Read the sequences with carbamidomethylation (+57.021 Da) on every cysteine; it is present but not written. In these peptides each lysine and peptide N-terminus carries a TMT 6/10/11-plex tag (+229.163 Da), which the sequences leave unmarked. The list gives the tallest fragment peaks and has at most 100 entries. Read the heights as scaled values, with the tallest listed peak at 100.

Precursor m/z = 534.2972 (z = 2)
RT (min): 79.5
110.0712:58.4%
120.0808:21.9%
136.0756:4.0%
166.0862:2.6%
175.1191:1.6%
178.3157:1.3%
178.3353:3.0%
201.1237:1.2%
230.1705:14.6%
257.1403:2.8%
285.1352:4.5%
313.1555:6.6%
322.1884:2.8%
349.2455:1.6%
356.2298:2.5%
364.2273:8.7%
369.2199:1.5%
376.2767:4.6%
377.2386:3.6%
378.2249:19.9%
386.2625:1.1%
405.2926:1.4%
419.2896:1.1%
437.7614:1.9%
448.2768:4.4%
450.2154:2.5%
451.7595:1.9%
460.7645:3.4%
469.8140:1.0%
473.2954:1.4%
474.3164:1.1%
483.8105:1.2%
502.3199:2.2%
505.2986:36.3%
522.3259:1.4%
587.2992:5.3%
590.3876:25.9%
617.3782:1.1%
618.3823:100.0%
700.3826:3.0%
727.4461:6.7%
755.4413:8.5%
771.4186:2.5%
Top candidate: FAGLHFF
Assignment confidence: secure
Other contenders: none in contention
Chemical formula: C52[13C]4H75N10[15N]O10
Cleavages seen: 6 of 6
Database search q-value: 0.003
Species: Homo sapiens
Measured neutral mass: 1066.580 Da
Order not shown by the fragments: none
Marked peaks: b4 618.38, immonium H 110.07, b3 505.30, a4 590.39, immonium F 120.08, b5^2+ 378.22, intact tag 230.17, b5 755.44, a5 727.45, y2 313.16, int(HF) 285.14, b2 448.28, b1 377.24, int(HF-28) 257.14, y1 166.09, y3 450.22, b6^2+ 451.76, a1 349.25, b5-18^2+ 369.22

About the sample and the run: The material is from Homo sapiens. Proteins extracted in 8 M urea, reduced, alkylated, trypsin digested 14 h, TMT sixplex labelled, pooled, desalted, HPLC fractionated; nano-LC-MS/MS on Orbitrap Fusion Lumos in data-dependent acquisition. Proteins were proteolysed with trypsin. These are HCD spectra acquired on Orbitrap Fusion Lumos.